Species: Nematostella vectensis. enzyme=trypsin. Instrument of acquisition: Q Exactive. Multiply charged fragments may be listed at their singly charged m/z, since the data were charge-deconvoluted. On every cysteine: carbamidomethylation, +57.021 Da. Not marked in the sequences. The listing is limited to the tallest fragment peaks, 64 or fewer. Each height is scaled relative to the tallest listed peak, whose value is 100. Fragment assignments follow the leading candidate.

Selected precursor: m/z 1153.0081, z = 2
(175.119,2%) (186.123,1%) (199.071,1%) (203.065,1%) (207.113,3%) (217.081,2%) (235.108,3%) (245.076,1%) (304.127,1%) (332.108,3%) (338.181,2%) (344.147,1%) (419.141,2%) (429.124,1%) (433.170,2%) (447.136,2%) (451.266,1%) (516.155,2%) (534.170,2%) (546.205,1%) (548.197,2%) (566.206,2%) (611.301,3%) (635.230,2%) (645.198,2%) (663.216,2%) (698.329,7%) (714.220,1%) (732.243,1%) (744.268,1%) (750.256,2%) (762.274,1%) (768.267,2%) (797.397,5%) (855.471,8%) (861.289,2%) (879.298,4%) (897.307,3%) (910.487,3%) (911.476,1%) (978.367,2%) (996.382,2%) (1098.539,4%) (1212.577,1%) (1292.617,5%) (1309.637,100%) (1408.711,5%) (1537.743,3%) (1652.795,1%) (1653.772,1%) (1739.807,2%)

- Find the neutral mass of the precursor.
  It comes to 2304.002 Da, via (m/z − 1.00728) × 2.

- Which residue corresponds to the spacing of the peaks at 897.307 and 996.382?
  Here the gap is 99.075, a match for valine (V) with its residue mass of 99.068.

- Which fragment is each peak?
  175.119 -> y1 +R; 338.181 -> y2 +Y; 451.266 -> y3 +L; 611.301 -> y4 +C; 698.329 -> y5 +S; 797.397 -> y6 +V; 910.487 -> y7 +I; 1098.539 -> y9 +GM; 1212.577 -> y10 +N; 1309.637 -> y11 +P; 1408.711 -> y12 +V; 1537.743 -> y13 +E; 1652.795 -> y14 +D; 1739.807 -> y15 +S; 235.108 -> b2 +SF; 566.206 -> b5 +SED; 768.267 -> b7 +SD; 897.307 -> b8 +E; 996.382 -> b9 +V; 1292.617 -> y11-NH3; 304.127 -> b3-H2O; 433.170 -> b4-H2O; 548.197 -> b5-H2O; 635.230 -> b6-H2O; 750.256 -> b7-H2O; 879.298 -> b8-H2O; 978.367 -> b9-H2O; 207.113 -> a2; 199.071 -> internal SE-H2O; 203.065 -> internal DS; 217.081 -> internal SE; 245.076 -> internal ED; 332.108 -> internal SED; 344.147 -> internal DEV; 419.141 -> internal SEDS; 447.136 -> internal EDSD

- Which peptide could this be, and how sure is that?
  SFSEDSDEVPNGMIVSCLYR
Assignment confidence: 0.99

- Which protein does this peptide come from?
  Golgi apparatus protein 1 (NEMVEDRAFT_v1g81294, A7RHA9), residues 474 to 493.

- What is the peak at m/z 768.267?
  The ion b7 accounts for m/z 768.267: the first 7 residues (SFSEDSD), charge 1+.

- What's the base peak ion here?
  The signal at m/z 1309.637 corresponds to y11, namely the last 11 residues (PNGMIVSCLYR), charge 1+.

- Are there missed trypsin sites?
  Missed sites: 0.